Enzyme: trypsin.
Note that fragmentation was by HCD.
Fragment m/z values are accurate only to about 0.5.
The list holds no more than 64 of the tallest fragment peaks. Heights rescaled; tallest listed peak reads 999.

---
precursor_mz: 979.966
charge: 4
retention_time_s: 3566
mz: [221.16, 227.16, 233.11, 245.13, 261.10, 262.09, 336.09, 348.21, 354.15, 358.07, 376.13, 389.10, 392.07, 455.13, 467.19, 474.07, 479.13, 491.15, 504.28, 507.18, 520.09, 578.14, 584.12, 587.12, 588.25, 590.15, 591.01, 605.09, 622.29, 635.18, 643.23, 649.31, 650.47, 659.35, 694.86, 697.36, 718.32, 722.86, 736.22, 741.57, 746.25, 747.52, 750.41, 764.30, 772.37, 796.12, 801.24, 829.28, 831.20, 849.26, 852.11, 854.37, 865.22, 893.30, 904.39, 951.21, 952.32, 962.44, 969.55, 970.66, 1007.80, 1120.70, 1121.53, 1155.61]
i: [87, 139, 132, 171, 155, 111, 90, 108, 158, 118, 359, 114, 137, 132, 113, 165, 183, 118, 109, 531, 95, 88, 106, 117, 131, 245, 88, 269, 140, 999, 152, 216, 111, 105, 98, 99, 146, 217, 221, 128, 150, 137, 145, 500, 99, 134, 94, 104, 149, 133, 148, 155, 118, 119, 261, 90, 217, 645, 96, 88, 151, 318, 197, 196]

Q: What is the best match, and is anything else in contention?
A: ESHLSLKDDYEVTC(cam)PELDELVFAAWDHEGVIGSR
Confidence: near certain

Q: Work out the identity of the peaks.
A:
1120.70 y20^2
649.31 b6-H2O or y12^2
1155.61 y10
245.13 y2-NH3
354.15 b3
854.37 y8
1007.80 y18^2
588.25 y6
467.19 b4
659.35 b11^2
969.55 y9
336.09 b3-H2O
951.21 y17^2

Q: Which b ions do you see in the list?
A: b3, b4 and b11.

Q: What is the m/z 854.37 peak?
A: m/z 854.37 is y8: the last 8 residues (HEGVIGSR), charge 1+.